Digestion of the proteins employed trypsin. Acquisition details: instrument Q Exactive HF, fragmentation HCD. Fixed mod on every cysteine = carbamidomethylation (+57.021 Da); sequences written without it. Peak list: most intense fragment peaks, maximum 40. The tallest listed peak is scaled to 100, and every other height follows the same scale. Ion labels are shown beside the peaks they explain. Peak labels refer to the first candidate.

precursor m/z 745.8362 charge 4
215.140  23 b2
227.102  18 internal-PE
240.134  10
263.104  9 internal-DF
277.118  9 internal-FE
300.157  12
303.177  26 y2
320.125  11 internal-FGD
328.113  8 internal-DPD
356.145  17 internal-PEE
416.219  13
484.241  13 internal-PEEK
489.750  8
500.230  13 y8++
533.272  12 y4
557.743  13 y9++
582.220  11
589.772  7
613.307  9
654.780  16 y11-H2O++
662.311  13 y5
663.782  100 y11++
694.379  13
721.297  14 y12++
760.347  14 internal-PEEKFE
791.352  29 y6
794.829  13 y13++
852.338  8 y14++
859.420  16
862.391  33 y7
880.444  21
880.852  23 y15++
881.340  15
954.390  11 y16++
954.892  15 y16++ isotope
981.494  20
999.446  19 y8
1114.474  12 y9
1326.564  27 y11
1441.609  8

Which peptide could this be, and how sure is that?
- LTPEEKFEVFGDFDPDDHAEETEQR | confident, 99%

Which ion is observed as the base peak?
Assignment for m/z 663.782: y11++, i.e. the last 11 residues (PDDHAEETEQR), charge 2+.